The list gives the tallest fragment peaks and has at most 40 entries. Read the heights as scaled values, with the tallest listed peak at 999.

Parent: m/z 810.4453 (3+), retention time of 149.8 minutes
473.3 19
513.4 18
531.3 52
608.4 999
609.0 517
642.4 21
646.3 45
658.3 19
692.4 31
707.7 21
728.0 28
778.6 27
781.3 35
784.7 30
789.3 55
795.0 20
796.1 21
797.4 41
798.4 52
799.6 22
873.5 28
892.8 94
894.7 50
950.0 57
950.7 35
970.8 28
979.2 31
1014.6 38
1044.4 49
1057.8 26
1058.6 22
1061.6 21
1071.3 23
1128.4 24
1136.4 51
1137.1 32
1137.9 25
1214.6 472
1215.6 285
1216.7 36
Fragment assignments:
y(4): 531.3
y(5) +D: 646.3
y(11): 1214.6
y(14)++ +K[TMT6plex]TD: 894.7
b(3) +[TMT6plex]-LGI: 513.4
b(4) +E: 642.4
b(9)++: 692.4
b(10)++ +A: 728.0
b(11)++ +L: 784.7
b(13)++ +TD: 892.8
b(15)++ +DE: 1014.6
b(16)++ +I: 1071.3
Rank 1: [TMT6plex]-LGIEK[TMT6plex]TDPAALTDDEINR
Chance of being right: 99%
Elemental formula: C99[13C]8H179N25[15N]2O36; Theoretical neutral mass: 2428.3215 Da; Precursor mass error: -3.1 ppm; Intensity explained: 26%; Cleavages seen: 10 of 17; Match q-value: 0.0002; Stretches of unproven order: L1-I3, K5-D7, P8-A9, T12-D13, N17-R18

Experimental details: The sample originates from Rattus norvegicus. The sample: strain: Han Wistar (RjHan:WI); time: 12 weeks on diet; diet: CDAA and CSAA animals mixed in one TMT plex. Peptides were generated by digestion with trypsin. Which instrument and fragmentation? Orbitrap Fusion Lumos and CID. Fragment masses are of low resolution, good to about 0.5 m/z.